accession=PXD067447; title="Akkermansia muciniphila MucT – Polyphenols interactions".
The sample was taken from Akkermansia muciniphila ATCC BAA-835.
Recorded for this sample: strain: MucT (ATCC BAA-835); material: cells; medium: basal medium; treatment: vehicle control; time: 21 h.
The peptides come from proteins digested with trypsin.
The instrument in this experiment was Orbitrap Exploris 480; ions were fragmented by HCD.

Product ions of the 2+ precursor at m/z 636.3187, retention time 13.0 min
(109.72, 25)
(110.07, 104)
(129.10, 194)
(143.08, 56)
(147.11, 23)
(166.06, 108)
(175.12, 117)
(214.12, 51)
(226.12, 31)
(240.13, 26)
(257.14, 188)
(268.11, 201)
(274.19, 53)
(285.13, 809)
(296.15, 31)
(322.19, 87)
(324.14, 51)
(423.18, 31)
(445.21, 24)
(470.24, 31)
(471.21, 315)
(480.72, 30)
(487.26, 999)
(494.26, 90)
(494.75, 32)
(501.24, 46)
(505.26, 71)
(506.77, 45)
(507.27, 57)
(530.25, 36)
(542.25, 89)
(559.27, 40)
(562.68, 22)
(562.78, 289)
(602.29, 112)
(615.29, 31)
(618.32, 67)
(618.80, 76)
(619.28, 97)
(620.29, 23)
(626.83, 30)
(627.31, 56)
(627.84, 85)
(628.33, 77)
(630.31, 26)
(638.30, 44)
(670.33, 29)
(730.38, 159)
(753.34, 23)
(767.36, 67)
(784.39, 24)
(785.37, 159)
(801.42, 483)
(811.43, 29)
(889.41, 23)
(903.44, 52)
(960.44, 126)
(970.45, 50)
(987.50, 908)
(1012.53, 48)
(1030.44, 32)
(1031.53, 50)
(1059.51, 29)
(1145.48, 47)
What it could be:
- FHWAKDPQSR [0.99]
Chemical formula: C58H82N18O15 | Calculated monoisotopic mass: 1270.6207 Da | Matched intensity: 68% | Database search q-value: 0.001 | Taxon: Akkermansia muciniphila | Measured neutral mass: 1270.623 Da | Order taken from the database: P7-S9
Interpreted peaks: y4 487.26; y8 987.50; b2 285.13; y7 801.42; b3 471.21; y9++ 562.78; a2 257.14; b6 785.37; y6 730.38; y1 175.12; y5 602.29; Imm-H 110.07; y8++ 494.26; b4 542.25; b6-H2O 767.36; parent-H2O++ 627.31; internal-HW 324.14; internal-PQ 226.12; internal-HW-CO 296.15; y4-NH3 470.24; y7-NH3 784.39